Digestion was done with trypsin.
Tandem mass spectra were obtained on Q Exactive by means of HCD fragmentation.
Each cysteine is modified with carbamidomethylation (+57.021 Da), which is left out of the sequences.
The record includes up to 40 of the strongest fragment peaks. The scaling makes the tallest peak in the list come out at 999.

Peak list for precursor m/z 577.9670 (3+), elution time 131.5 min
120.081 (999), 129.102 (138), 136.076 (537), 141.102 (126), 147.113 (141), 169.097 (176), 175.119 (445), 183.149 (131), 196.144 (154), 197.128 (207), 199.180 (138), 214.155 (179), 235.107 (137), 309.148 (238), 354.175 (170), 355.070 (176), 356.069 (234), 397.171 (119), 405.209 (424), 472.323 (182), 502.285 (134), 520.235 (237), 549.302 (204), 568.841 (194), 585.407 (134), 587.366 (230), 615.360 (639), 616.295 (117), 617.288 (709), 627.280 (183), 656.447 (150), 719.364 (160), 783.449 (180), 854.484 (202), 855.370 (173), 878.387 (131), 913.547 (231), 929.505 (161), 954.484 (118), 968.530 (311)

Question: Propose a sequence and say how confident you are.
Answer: RFPTLPAANFPN[Deamidated]TER - very strong, 99%

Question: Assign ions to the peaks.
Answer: 120.081 [imm F] | 617.288 [y5] | 615.360 [b5] | 175.119 [y1] | 405.209 [y3] | 968.530 [b9] | 309.148 [y5^2+] | 520.235 [y4] | 587.366 [a5] | 549.302 [b10-H2O^2+] | 854.484 [b8] | 783.449 [b7] | 169.097 [int(PA)] | 354.175 [int(PAAN)] | 141.102 [int(PA-CO)]

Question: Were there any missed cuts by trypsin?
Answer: 1, namely after R1.

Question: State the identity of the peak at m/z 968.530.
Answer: Ion: b9. m/z: 968.530. Corresponds to the first 9 residues (RFPTLPAAN), charge 1+.

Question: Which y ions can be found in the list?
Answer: y1, y3, y4 and y5.